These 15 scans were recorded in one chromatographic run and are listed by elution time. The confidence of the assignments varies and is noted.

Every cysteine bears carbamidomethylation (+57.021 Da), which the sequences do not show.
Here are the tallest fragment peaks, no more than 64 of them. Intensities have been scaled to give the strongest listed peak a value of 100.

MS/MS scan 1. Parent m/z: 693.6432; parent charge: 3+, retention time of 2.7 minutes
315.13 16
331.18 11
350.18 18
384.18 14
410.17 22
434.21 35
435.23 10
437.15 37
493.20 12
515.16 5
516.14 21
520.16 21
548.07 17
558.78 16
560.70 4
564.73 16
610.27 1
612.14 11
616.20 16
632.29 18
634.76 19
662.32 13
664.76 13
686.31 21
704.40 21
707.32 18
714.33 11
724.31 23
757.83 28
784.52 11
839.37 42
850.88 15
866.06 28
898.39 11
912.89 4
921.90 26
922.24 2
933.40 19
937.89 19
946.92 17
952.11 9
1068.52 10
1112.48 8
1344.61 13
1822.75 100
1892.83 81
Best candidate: SVAGSYSGSRTGASSNSSSSSR (confidence 90%)
Chemical formula: C79H131N29O37 | Calculated mass: 2077.9261 Da | Bonds covered: 7 of 21 | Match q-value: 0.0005 | Precursor neutral mass: 2077.908 Da
Assignments:
ion	m/z
y6+	610.27
y7+	724.31
y9+	898.39
y15++	714.33
y16++	757.83
y17++	839.37
y20+	1892.83
y20++	946.92
y3-H2O+	331.18
y20-H2O++	937.89
b5-H2O+	384.18

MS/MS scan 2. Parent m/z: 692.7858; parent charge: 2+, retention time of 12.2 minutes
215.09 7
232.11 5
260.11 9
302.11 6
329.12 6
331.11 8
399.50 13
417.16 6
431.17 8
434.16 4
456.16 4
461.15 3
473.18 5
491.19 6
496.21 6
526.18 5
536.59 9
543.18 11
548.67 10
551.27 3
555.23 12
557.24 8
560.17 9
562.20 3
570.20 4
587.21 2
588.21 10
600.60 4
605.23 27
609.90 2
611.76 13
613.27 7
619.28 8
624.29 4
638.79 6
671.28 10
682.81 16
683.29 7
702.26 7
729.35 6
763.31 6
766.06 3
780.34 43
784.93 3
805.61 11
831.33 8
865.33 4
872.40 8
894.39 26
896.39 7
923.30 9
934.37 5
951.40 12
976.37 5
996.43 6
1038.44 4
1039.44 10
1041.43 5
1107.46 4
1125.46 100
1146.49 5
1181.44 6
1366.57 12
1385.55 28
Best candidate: CVSSGNPQGCYR (confidence 99%)
Chemical formula: C54H85N19O20S2 | Calculated mass: 1383.5660 Da | Bonds covered: 7 of 11 | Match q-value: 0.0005 | Precursor neutral mass: 1383.557 Da
Assignments:
ion	m/z
y4+	555.23
y5+	683.29
y6+	780.34
y7+	894.39
y8+	951.40
y9+	1038.44
y10+	1125.46
b2+	260.11
b4+	434.16
b5+	491.19
b6+	605.23
y6-NH3+	763.31
y8-NH3+	934.37
y10-H2O+	1107.46
b3-H2O+	329.12
b5-H2O+	473.18
b6-H2O+	587.21
b6-NH3+	588.21
a2+	232.11

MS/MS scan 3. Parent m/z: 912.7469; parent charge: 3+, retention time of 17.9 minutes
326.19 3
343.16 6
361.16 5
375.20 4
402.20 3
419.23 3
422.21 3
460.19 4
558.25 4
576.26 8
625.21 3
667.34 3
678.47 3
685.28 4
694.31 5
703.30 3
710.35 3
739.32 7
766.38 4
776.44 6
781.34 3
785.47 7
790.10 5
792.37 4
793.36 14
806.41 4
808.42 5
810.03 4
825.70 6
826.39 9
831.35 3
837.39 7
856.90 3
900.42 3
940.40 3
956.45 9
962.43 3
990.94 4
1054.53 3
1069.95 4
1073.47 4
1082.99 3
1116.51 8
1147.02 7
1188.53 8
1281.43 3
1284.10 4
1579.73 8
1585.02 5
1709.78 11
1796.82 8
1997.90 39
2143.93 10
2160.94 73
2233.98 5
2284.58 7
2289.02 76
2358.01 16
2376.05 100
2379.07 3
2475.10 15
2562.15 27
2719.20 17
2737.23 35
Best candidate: SSSVSGAYSNSEGNAASQSQATTRSSSK (confidence 90%)
Chemical formula: C106H174N36O49 | Calculated mass: 2735.2230 Da | Bonds covered: 10 of 27 | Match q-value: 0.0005 | Precursor neutral mass: 2735.219 Da
Assignments:
ion	m/z
y8++	419.23
y17+	1709.78
y18+	1796.82
y20+	1997.90
y21+	2160.94
y22++	1116.51
y23+	2289.02
y24+	2376.05
y24++	1188.53
y25+	2475.10
y26+	2562.15
b7+	576.26
b8+	739.32
b10+	940.40
y7-NH3++	375.20
y20-NH3++	990.94
y21-NH3+	2143.93
y24-H2O+	2358.01
b4-H2O+	343.16
b7-H2O+	558.25

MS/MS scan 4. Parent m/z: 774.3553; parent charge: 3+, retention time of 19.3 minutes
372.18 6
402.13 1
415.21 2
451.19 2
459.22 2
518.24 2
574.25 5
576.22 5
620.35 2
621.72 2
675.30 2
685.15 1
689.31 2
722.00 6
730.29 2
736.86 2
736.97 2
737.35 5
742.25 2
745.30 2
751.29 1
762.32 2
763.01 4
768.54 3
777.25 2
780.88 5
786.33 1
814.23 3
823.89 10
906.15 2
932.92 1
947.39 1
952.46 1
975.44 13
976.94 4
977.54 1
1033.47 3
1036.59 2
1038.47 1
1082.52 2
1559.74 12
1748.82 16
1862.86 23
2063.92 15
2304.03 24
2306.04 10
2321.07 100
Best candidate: TGVNSDTSSSSGSVSSSRAYAASR (confidence 90%)
Chemical formula: C90H149N31O41 | Calculated mass: 2320.0527 Da | Bonds covered: 7 of 23 | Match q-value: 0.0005 | Precursor neutral mass: 2320.044 Da
Assignments:
ion	m/z
y15++	736.86
y16+	1559.74
y17++	823.89
y19+	1862.86
y20++	975.44
y21+	2063.92
b4+	372.18
b5+	459.22
b6+	574.25
b7+	675.30
b8+	762.32
b8-NH3+	745.30
p+	2321.07

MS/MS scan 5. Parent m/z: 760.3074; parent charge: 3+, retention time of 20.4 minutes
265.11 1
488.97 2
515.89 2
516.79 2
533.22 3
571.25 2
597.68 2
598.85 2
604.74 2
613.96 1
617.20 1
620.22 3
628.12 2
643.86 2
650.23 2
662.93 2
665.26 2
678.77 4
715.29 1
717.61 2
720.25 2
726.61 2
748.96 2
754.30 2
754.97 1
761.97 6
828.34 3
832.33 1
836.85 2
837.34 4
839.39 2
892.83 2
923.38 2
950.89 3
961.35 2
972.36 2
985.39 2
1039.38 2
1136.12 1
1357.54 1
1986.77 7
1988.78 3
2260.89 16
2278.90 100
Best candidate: EYSDEAHQCHVTVDCEDGK (confidence 60%)
Precursor neutral mass: 2277.900 Da
Assignments:
ion	m/z
y8+	923.38
y14++	828.34
y17+	1986.77
y17+++	662.93
b11++	678.77
y10-H2O++	571.25
y12-H2O++	715.29
y17-NH3++	985.39
b10-H2O++	620.22
b16-NH3++	972.36
p-H2O+++	754.30
p+	2278.90

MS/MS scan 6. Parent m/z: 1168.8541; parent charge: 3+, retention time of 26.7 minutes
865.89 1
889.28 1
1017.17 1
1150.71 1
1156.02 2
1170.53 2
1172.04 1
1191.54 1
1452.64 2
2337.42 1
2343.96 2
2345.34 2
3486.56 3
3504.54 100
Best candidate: LSGGSAQYSSANANSGSHATSSSQSGSNSVSLGSSASK (confidence 60%)
Precursor neutral mass: 3503.540 Da
Assignments:
ion	m/z
y25++	1156.02
y26++	1191.54
b16+	1452.64

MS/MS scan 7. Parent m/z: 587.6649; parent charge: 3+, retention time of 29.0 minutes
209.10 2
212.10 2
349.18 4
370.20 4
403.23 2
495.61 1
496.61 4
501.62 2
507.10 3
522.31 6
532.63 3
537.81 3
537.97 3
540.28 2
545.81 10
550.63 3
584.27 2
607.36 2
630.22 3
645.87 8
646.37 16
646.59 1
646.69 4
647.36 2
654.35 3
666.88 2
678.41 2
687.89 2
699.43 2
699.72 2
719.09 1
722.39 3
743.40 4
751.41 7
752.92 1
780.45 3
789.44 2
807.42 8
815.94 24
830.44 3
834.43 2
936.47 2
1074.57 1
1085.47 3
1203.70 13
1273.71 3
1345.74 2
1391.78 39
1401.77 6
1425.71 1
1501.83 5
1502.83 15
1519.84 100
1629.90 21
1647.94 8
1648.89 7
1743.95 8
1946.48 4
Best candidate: LQQTSINGLQRPLHR (confidence 99%)
Chemical formula: C75H129N27O22 | Calculated mass: 1759.9805 Da | Bonds covered: 7 of 14 | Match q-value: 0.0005 | Precursor neutral mass: 1759.973 Da
Assignments:
ion	m/z
y4+	522.31
y5+	678.41
y9++	545.81
y10+	1203.70
y11++	645.87
y12+	1391.78
y13+	1519.84
b3+	370.20
y6-NH3+	789.44
y11-NH3+	1273.71
y12-NH3++	687.89
y13-H2O+	1501.83
y13-NH3+	1502.83
y13-H2O++	751.41
y14-H2O+	1629.90
y14-NH3++	815.94
b5-H2O+	540.28
b6-NH3+	654.35

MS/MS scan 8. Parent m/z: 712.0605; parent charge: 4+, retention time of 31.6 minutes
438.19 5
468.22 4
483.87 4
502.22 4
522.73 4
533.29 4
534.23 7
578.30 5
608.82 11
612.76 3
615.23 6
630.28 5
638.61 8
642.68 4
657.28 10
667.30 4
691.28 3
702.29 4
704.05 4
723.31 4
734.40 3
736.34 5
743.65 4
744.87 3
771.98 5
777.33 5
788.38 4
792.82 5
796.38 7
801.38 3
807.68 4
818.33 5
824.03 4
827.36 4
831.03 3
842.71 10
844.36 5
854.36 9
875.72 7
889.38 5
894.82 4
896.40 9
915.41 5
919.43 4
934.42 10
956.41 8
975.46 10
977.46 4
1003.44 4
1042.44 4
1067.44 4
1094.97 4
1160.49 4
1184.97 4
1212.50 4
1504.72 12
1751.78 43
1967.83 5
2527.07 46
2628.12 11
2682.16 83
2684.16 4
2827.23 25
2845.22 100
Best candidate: YGVGRSPCGCCSQCLKGPNETCGLK (confidence 90%)
Chemical formula: C113H185N37O39S5 | Calculated mass: 2844.2234 Da | Bonds covered: 11 of 24 | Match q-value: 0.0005 | Precursor neutral mass: 2844.213 Da
Assignments:
ion	m/z
y5+	578.30
y9+	975.46
y11++	608.82
y13+	1504.72
y14++	796.38
y15+	1751.78
y16++	956.41
y22+++	842.71
y23+++	875.72
y24+	2682.16
b5+	533.29
b9+	934.42
p+	2845.22

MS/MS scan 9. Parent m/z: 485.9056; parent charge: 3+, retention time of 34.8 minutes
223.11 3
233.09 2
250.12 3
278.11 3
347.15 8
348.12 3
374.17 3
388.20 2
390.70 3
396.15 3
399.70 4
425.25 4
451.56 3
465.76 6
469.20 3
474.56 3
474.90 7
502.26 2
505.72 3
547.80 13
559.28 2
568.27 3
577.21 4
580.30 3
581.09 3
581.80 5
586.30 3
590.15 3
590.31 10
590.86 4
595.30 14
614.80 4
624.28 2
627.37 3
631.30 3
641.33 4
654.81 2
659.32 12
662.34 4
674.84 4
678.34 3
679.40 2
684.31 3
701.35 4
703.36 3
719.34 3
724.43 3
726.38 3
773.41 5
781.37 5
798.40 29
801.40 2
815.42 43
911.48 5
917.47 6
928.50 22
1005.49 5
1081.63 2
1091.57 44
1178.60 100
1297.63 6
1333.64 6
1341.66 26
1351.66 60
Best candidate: NYSYIPCGRGLR (confidence 90%)
Chemical formula: C63H98N20O18S | Calculated mass: 1454.7089 Da | Bonds covered: 5 of 11 | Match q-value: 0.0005 | Precursor neutral mass: 1454.695 Da
Assignments:
ion	m/z
y7+	815.42
y8+	928.50
y9+	1091.57
y10+	1178.60
y11+	1341.66
b2+	278.11
y6-NH3+	701.35
y7-NH3+	798.40
y7-NH3++	399.70
y8-NH3+	911.48
y11-H2O++	662.34
b3-NH3+	348.12
a2+	250.12

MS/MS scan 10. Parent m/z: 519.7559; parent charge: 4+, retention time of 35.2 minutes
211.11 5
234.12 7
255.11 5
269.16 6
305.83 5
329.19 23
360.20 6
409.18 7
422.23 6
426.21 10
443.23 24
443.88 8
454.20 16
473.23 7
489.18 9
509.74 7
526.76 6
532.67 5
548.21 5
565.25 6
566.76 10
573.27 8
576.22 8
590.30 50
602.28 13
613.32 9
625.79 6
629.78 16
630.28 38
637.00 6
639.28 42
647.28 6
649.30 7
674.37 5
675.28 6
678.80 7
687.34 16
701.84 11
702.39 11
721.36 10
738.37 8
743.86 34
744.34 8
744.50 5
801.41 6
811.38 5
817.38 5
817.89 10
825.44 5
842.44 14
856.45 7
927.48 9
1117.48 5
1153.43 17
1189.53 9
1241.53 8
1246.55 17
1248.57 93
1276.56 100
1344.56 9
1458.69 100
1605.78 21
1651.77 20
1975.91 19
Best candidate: CRGDSVSVRDGSPIFNPGR (confidence 90%)
Chemical formula: C85H138N30O29S | Calculated mass: 2074.9967 Da | Bonds covered: 9 of 18 | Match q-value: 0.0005 | Precursor neutral mass: 2074.994 Da
Assignments:
ion	m/z
y3+	329.19
y4+	443.23
y5+	590.30
b4+	489.18
b5+	576.22
b6+	675.28
b10++	566.76
b11+	1189.53
b12+	1276.56
b14++	743.86
b15++	817.38
y4-NH3+	426.21
y5-NH3+	573.27
b12-H2O++	629.78
b12-NH3++	630.28
b13-NH3++	678.80
a12+	1248.57
b15++ M+1	817.89

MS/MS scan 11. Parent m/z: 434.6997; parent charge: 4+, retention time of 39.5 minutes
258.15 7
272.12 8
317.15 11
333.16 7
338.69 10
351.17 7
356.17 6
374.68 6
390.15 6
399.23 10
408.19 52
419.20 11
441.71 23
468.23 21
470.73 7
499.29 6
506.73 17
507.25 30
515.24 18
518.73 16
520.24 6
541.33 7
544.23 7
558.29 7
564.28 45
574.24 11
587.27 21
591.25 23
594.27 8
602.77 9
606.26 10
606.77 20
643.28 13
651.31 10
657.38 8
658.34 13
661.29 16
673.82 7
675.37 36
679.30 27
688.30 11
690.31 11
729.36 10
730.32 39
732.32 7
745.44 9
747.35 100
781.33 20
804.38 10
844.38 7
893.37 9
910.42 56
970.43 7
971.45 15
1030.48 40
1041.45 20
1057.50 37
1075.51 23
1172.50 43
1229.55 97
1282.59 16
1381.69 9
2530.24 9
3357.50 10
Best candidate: RGDRFDYFDGVCTK (confidence 90%)
Chemical formula: C75H110N22O24S | Calculated mass: 1734.7784 Da | Bonds covered: 6 of 13 | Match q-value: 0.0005 | Precursor neutral mass: 1734.770 Da
Assignments:
ion	m/z
y3+	408.19
y4+	507.25
y5+	564.28
y6+	679.30
b6+	747.35
b7+	910.42
b8+	1057.50
b9+	1172.50
b10+	1229.55
y6-H2O+	661.29
y8-H2O+	971.45
y9-NH3++	544.23
y13-H2O++	781.33
b4-NH3+	468.23
b6-NH3+	730.32
b7-NH3+	893.37
b8-H2O++	520.24
b10-H2O++	606.26
b10-NH3++	606.77
internal DGV	272.12
internal DRF	419.20

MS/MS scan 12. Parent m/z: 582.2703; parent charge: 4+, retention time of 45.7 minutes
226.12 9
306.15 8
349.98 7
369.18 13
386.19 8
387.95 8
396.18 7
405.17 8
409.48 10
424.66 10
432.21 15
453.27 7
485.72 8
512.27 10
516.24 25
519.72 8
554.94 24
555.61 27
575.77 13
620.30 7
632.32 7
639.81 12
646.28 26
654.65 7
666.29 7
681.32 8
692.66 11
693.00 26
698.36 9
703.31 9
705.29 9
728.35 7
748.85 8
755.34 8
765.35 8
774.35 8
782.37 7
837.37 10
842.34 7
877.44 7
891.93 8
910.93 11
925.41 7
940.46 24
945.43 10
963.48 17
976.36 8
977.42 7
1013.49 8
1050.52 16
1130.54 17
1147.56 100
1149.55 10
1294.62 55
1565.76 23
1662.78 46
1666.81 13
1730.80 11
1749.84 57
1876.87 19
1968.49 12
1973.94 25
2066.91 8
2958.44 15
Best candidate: SYTPGASPGDVFPSSHRLCYK (confidence 90%)
Chemical formula: C103H152N28O32S | Calculated mass: 2325.0848 Da | Bonds covered: 9 of 20 | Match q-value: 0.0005 | Precursor neutral mass: 2325.052 Da
Assignments:
ion	m/z
y7+	963.48
y8+	1050.52
y9+	1147.56
y10+	1294.62
y10+++	432.21
y13+	1565.76
y14+	1662.78
y14+++	554.94
y15+	1749.84
y16++	910.93
y19+++	692.66
y9-NH3+	1130.54
b7-H2O+	646.28
internal PGDV	369.18
internal PGDVF	516.24
y19+++ M+1	693.00

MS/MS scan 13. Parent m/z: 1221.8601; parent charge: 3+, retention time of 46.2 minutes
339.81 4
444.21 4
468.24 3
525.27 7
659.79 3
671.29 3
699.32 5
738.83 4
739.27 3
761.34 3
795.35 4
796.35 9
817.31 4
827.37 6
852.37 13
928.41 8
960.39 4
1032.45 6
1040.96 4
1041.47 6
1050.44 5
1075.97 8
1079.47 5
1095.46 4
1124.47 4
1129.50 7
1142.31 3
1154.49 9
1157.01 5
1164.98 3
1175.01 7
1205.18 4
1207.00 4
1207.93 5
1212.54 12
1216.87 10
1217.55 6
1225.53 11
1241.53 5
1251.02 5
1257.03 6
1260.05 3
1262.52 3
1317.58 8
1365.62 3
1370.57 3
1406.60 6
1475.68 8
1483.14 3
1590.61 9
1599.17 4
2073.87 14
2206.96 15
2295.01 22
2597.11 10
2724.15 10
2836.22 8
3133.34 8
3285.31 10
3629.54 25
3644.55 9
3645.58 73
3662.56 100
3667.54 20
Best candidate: DISQSTGYSQSSGASGAYNNVNSATSSNTGASSGSFSK (confidence 90%)
Chemical formula: C147H227N45O65 | Calculated mass: 3662.5841 Da | Bonds covered: 17 of 37 | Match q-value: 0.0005 | Precursor neutral mass: 3662.558 Da
Assignments:
ion	m/z
y4+	468.24
y5+	525.27
y7+	699.32
y9+	827.37
y10+	928.41
y12+	1129.50
y14+	1317.58
y16+	1475.68
y17++	795.35
y22++	1075.97
y24+	2295.01
y28+	2597.11
y30++	1406.60
y33+	3133.34
b4+	444.21
b8+	852.37
b11+	1154.49
b12+	1241.53
y25-NH3++	1175.01
b7-H2O+	671.29
b10-NH3+	1050.44

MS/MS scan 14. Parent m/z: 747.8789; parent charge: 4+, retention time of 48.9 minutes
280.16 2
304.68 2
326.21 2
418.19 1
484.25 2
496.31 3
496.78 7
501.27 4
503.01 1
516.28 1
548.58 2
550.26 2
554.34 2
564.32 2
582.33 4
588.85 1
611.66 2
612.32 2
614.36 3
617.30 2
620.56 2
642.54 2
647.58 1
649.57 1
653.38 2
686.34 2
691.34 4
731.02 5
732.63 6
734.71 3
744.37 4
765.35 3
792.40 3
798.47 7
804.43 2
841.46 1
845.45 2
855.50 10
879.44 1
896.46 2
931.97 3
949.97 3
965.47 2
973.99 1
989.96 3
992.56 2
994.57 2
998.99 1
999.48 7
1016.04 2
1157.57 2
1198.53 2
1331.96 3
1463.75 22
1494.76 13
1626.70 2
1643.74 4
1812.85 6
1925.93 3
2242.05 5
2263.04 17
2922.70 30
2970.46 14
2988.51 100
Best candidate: RLPQSAQNFDSHM[+15.9949]NLGIAHGAILTQPR (confidence 90%)
Chemical formula: C128H206N42O39S | Calculated mass: 2987.5148 Da | Bonds covered: 12 of 26 | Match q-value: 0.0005 | Precursor neutral mass: 2987.486 Da
Assignments:
ion	m/z
y4+	501.27
y5+	614.36
y7+	798.47
y8+	855.50
y9+	992.56
y9++	496.78
y11++	588.85
y15++	804.43
y18++	973.99
b5+	582.33
b6+	653.38
b10+	1157.57
b12++	691.34
b16+	1812.85
b17+	1925.93
b18++	998.99
b20+++	731.02
b22+++	792.40
y4-NH3+	484.25
y18-NH3++	965.47
b5-H2O+	564.32
b18-H2O++	989.96
a5+	554.34
p++	1494.76
p+	2988.51

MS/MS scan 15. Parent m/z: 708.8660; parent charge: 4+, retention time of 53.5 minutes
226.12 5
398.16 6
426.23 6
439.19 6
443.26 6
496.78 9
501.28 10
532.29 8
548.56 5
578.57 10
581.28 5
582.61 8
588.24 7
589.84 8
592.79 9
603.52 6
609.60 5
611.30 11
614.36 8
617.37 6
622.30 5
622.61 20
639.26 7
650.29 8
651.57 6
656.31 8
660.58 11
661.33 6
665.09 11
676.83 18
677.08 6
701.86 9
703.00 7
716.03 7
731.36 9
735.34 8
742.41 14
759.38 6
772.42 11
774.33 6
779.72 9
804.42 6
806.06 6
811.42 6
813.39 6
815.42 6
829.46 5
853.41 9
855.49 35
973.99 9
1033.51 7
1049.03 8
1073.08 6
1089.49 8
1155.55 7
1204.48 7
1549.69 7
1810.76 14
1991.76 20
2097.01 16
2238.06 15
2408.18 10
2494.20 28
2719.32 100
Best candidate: LPQSAQNFDSHM[+15.9949]NLGIAHGAILTQPR (confidence 90%)
Chemical formula: C122H194N38O38S | Calculated mass: 2831.4137 Da | Bonds covered: 10 of 25 | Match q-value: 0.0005 | Precursor neutral mass: 2831.435 Da
Assignments:
ion	m/z
y4+	501.28
y5+	614.36
y8+	855.49
y9++	496.78
y10++	532.29
y15++	804.42
y18++	973.99
y23+	2494.20
y25+	2719.32
b4+	426.23

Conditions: The sample derives from Zeuxo ezoensis. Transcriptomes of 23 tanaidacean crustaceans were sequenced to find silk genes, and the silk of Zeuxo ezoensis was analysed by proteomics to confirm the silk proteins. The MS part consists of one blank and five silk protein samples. Protein digestion was performed with trypsin. Measurements were performed with timsTOF Pro as the instrument.